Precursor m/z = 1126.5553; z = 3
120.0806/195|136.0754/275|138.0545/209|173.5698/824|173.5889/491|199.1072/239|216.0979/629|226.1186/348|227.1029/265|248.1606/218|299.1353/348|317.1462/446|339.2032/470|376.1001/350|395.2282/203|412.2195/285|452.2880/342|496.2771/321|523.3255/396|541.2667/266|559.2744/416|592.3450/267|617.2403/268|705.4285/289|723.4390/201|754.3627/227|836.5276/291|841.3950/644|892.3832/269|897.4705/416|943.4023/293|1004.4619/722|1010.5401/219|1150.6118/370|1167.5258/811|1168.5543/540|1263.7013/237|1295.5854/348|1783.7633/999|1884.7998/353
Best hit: SQTLEPQILASILVTPEC(+45.99)LQYYSEETFTK, 99%
PTMs: methylthio (MMTS) blocking on C18
Elemental formula: C151H237N33O50S2
Theoretical neutral mass: 3376.6458 Da
Share of listed intensity explained: 76%
Bond coverage: 14 of 28
Species: Mus musculus
Peak assignments: 248.1606: y2 +TK, 395.2282: y3 +F, 496.2771: y4 +T, 754.3627: y6 +EE, 841.3950: y7 +S, 1004.4619: y8 +Y, 1167.5258: y9 +Y, 1295.5854: y10 +Q, 1783.7633: y14, 892.3832: y14(2+), 1884.7998: y15 +T, 216.0979: b2 +SQ, 317.1462: b3 +T, 559.2744: b5 +LE, 897.4705: b8 +PQI, 299.1353: b3-H2O, 412.2195: b4-H2O, 541.2667: b5-H2O, 1150.6118: b11-H2O, 1263.7013: b12-H2O, 199.1072: internal-TP, 226.1186: internal-PQ, 227.1029: internal-EP, 339.2032: internal-PQI, 376.1001: internal-PEC(+45.99), 452.2880: internal-PQIL, 523.3255: internal-PQILA, 617.2403: internal-PEC(+45.99)LQ, 120.0806: imm(F), 136.0754: imm(Y)

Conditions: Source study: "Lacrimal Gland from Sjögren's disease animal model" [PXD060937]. Origin (species): Mus musculus. The study compares the lacrimal gland proteome of a mouse model of Sjögren's disease and aqueous-deficient dry eye with wild-type control mice. Lacrimal glands from 38-week-old male NOD-derived NOR/LtJ mice and age- and sex-matched BALB/c controls were analysed by label-free quantitative proteomics. Experimental condition: material: lacrimal gland; strain: BALB/c; health: healthy control; time: 38 weeks of age; extract: urea lysate, S-Trap tryptic digest. The proteins were cleaved with trypsin. The fragmentation method was HCD, and the measurements were made on Orbitrap Fusion ETD.